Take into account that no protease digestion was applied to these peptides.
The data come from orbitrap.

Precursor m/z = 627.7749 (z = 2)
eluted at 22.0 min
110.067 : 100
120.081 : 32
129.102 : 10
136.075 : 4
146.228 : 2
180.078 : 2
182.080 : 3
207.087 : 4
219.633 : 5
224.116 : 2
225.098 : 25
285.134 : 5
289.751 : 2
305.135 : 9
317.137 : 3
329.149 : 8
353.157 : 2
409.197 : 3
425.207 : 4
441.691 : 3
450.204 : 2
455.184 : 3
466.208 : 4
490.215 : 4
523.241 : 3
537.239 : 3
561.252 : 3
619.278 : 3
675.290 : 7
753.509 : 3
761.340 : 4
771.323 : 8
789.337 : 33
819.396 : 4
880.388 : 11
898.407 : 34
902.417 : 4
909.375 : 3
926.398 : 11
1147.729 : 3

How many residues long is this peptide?
A total of 10 residues.

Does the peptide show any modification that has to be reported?
No, none.

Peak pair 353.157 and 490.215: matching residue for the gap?
For a gap of 137.058, the match is histidine (H), with residue mass 137.059.

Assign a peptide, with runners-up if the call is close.
HSQHANNHFY - 99%

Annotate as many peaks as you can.
120.081 immonium F
136.075 immonium Y
182.080 y1
207.087 b2-18
225.098 b2
285.134 int HF
329.149 y2
353.157 b3
455.184 b8-17^2
466.208 y3
490.215 b4
537.239 b9^2
561.252 b5
675.290 b6
761.340 a7
771.323 b7-18
789.337 b7
898.407 a8
909.375 b8-17
926.398 b8

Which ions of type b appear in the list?
b2, b3, b4, b5, b6, b7, b8 and b9.

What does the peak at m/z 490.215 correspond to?
m/z 490.215 is labelled b4, which refers to the first 4 residues (HSQH), charge 1+.

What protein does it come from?
Unconventional myosin-X (MYO10, Q9HD67), residues 525 to 534.